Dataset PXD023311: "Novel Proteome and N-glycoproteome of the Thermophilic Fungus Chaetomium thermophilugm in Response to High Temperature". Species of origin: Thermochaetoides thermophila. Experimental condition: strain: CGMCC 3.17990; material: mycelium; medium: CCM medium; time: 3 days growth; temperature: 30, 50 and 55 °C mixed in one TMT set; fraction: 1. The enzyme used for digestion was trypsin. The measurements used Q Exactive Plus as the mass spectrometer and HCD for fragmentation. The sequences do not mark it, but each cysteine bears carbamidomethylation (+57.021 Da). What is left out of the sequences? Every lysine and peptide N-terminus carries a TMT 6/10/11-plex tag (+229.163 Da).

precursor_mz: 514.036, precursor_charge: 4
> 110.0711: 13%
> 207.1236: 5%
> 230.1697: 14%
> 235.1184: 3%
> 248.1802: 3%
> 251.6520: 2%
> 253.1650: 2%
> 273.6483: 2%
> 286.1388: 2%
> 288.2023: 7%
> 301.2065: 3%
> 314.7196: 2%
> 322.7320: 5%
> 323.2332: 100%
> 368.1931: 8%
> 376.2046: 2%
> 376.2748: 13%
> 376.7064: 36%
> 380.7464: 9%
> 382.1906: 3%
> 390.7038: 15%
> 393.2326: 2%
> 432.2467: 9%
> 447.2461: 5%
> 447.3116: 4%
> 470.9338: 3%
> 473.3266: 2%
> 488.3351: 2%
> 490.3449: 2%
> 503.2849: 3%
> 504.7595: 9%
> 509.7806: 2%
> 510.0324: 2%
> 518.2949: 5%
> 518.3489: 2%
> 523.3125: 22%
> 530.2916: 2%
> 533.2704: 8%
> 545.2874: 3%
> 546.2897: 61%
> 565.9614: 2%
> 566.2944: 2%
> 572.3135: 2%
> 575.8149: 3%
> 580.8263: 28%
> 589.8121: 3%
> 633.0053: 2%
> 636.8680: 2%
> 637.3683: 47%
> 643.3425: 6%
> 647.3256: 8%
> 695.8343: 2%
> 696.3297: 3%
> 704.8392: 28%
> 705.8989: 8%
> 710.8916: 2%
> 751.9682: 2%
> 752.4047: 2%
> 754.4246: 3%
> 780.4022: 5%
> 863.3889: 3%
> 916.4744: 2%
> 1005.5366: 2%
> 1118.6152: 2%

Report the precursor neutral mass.
2052.115 Da = 4 × (m/z − 1.00728).

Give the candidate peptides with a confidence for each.
AMNPHLDGLDDIRK
Confidence: almost certain, 99%
Lower-ranked matches: nothing close

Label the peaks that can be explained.
H immonium 110.07 | internal-PH-CO 207.12 | whole tag 230.17 | internal-PH 235.12 | internal-LDG 286.14 | b1 301.21 | y3-NH3 2+ 314.72 | y3 2+ 323.23 | y1 376.27 | y4 2+ 380.75 | b5-NH3 2+ 382.19 | b5 2+ 390.70 | b2 432.25 | b6 2+ 447.25 | y10 3+ 470.93 | y11 3+ 503.28 | b7 2+ 504.76 | p-NH3 4+ 509.78 | p-NH3 4+ 13C 510.03 | a3 518.29 | y7 2+ 523.31 | b8 2+ 533.27 | b3 546.29 | y8-NH3 2+ 572.31 | y8 2+ 580.83 | b9 2+ 589.81 | y9 2+ 637.37 | b4 643.34 | b10 2+ 647.33 | b11-H2O 2+ 695.83 | b11-NH3 2+ 696.33 | b11 2+ 704.84 | y10 2+ 705.90 | a5 752.40 | y11 2+ 754.42 | b5 780.40

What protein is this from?
TOG domain-containing protein (CTHT_0020330, G0S3A7, Chaetomium thermophilum), residues 479 to 492.

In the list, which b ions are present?
b1, b2, b3, b4, b5, b6, b7, b8, b9, b10 and b11.

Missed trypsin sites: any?
Missed after R13; count 1.

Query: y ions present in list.
y1, y3, y4, y7, y8, y9, y10 and y11.